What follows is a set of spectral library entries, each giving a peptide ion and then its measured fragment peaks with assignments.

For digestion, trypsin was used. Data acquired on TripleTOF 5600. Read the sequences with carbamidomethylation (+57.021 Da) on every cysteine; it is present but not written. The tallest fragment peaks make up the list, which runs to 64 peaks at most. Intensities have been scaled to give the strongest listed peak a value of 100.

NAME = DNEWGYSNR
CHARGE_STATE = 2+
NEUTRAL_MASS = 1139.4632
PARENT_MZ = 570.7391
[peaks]
110.073 | 30
136.073 | 6 imm. Y
143.119 | 9
158.089 | 8 y_1-NH3
159.092 | 17 imm. W
169.091 | 8
175.119 | 10 y_1
185.053 | 10
202.086 | 8 a_2
212.066 | 8 b_2-H2O
212.114 | 6
213.049 | 16 b_2-NH3
230.077 | 25 b_2
238.081 | 8
240.137 | 6
253.098 | 12
270.121 | 6
306.165 | 8
315.171 | 7
324.080 | 6
331.142 | 6
341.127 | 8
342.094 | 11 b_3-NH3
359.120 | 20 b_3
376.190 | 24 y_3
414.242 | 6
468.724 | 4
482.171 | 6
500.177 | 25
517.222 | 6
539.266 | 21 y_4
562.220 | 7 precursor-NH3 2+
578.258 | 8 y_5-H2O
596.284 | 100 y_5
654.356 | 5
679.356 | 8
696.344 | 5
712.355 | 6
725.401 | 5
765.273 | 5 b_6
765.352 | 7
769.419 | 6
782.356 | 70 y_6
822.442 | 9
826.413 | 19
887.416 | 5
893.389 | 7 y_7-H2O
911.409 | 15 y_7
913.431 | 11
921.505 | 4
935.440 | 20
952.428 | 4
962.478 | 3
970.461 | 30
971.441 | 3
977.432 | 3
1018.398 | 5
1029.436 | 3
1036.429 | 4
1048.358 | 3
1079.495 | 4
1192.645 | 3
1238.545 | 1
1693.796 | 1
END
Reliability: 99%

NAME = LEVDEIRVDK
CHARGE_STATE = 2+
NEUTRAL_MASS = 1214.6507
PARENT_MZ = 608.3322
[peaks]
110.074 | 65
120.081 | 31
129.104 | 23
167.086 | 17
195.082 | 13
215.139 | 44 a_2
217.094 | 28
225.094 | 16
226.157 | 14
243.135 | 49 b_2
245.090 | 21
248.159 | 37
262.118 | 89
272.174 | 100
288.118 | 11
341.193 | 13
342.210 | 13
347.230 | 31
361.188 | 27
369.178 | 11
372.181 | 11
379.170 | 12
403.155 | 14
427.206 | 10
462.236 | 17
482.239 | 16
517.312 | 11 y_4
566.346 | 32
567.328 | 12
586.290 | 15
590.330 | 13
595.958 | 27
596.290 | 17
601.968 | 20
602.303 | 22
613.345 | 23
630.386 | 25 y_5
631.339 | 13
664.312 | 21
665.330 | 13
729.890 | 11
759.421 | 18 y_6
787.895 | 10
819.397 | 18
827.414 | 25
845.421 | 10
847.394 | 7
874.459 | 64 y_7
877.389 | 7
886.427 | 8
921.433 | 9
931.466 | 11
956.482 | 9
973.536 | 70 y_8
974.511 | 9
974.561 | 6
977.488 | 4
1016.461 | 4
1036.377 | 6
1038.454 | 4
1069.547 | 14 b_9
1086.473 | 6
1102.573 | 27 y_9
1105.535 | 6
END
Reliability: 99%

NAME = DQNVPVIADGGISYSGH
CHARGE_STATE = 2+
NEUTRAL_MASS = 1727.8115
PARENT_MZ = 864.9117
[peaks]
115.086 | 1
129.105 | 1
156.074 | 2 y_1
169.096 | 1
169.126 | 1
175.117 | 3
186.119 | 2
204.135 | 2
209.062 | 2
226.125 | 2
227.065 | 4 b_2-NH3
244.093 | 19 b_2
300.135 | 4 y_3
341.105 | 5 b_3-NH3
343.164 | 2 internal-DGGI
358.135 | 17 b_3
395.162 | 2
411.206 | 3
412.184 | 4
429.203 | 12
457.205 | 30 b_4
463.206 | 3
494.118 | 2
496.257 | 3
550.228 | 5 y_5
598.219 | 2
616.236 | 2
692.327 | 3
700.287 | 2
736.297 | 4
762.353 | 3
766.395 | 3 b_7
777.353 | 12 y_8
810.412 | 3
847.319 | 4
849.302 | 4
855.870 | 3
892.392 | 4 y_9
952.461 | 3 b_9
963.422 | 8 y_10
964.403 | 3
986.454 | 2
1062.525 | 2
1070.478 | 5
1072.427 | 4
1076.455 | 3
1076.527 | 6
1179.606 | 2 b_12
1184.062 | 1
1184.527 | 1
1265.362 | 1
1268.489 | 1
1268.597 | 1
1272.619 | 100 y_13
1298.595 | 1
1319.496 | 2
1371.701 | 1 y_14
1398.624 | 1
1532.758 | 1
1682.517 | 1
2140.919 | 2
END
Reliability: 99%

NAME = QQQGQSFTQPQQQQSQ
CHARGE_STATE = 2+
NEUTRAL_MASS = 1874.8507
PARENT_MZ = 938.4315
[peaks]
198.108 | 1
234.109 | 4 y_2
240.095 | 2 b_2-NH3
257.123 | 3 b_2
297.118 | 1
327.125 | 1
344.155 | 1 y_3-H2O
351.128 | 1
354.170 | 2
362.161 | 3 y_3
368.153 | 5 b_3-NH3
385.192 | 3
425.179 | 4 b_4-NH3
442.213 | 2 b_4
455.210 | 3
465.213 | 2
472.207 | 4 y_4-H2O
482.240 | 3
490.225 | 4 y_4
553.242 | 1 b_5-NH3
570.257 | 3 b_5
593.264 | 2
610.295 | 5
618.278 | 3 y_5
640.274 | 5 b_6-NH3
657.285 | 2 b_6
679.318 | 1
697.325 | 5 internal-PQQQQS
711.814 | 1
769.321 | 2
804.367 | 5 b_7
808.367 | 2
825.363 | 2 y_7-H2O
826.375 | 4 y_7-NH3
843.393 | 100 y_7
905.404 | 5 b_8
971.446 | 8 y_8
980.417 | 2
998.428 | 3
1015.452 | 23 b_9-H2O
1033.466 | 54 b_9
1072.487 | 4 y_9
1073.548 | 2
1219.560 | 3 y_10
1258.572 | 2 b_11
1289.561 | 1 y_11-NH3
1306.602 | 4 y_11
1386.625 | 5 b_12
1491.696 | 2 y_13
1497.621 | 1
1514.720 | 3 b_13
1642.709 | 1
1642.808 | 2
1729.781 | 3 b_15
1857.850 | 5
1875.859 | 42
END
Reliability: 99%